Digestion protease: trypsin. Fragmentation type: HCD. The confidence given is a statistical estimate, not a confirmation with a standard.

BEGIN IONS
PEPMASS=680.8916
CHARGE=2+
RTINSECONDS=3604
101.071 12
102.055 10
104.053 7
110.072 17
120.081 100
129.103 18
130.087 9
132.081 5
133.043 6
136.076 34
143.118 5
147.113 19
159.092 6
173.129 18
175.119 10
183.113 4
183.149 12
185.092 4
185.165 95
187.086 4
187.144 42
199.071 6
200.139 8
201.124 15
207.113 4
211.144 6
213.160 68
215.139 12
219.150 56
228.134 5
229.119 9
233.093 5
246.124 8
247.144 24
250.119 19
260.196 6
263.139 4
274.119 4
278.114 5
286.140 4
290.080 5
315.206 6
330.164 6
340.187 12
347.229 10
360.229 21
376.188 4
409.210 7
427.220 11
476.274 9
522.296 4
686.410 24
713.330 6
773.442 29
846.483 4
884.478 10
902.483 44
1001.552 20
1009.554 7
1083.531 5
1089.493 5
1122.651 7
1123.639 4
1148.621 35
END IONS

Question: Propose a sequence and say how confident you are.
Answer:
1. LVFVESPLESIK [high, 99%]

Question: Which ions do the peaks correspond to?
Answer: immonium E at 102.055, immonium F at 120.081, y1-H2O at 129.103, y1-NH3 at 130.087, y1 at 147.113, int(SI-CO) at 173.129, int(SI-H2O) at 183.113, int(PL-CO) at 183.149, int(SP) at 185.092, a2 at 185.165, int(SI) at 201.124, int(PL) at 211.144, b2 at 213.160, int(VF-CO) at 219.150, int(VE) at 229.119, int(VF) at 247.144, y2 at 260.196, int(LES) at 330.164, int(PLE) at 340.187, y3 at 347.229, b3 at 360.229, int(FVE) at 376.188, int(ESPL) at 427.220, y4 at 476.274, y6 at 686.410, y7 at 773.442, y8-H2O at 884.478, y8 at 902.483, y9 at 1001.552, y10 at 1148.621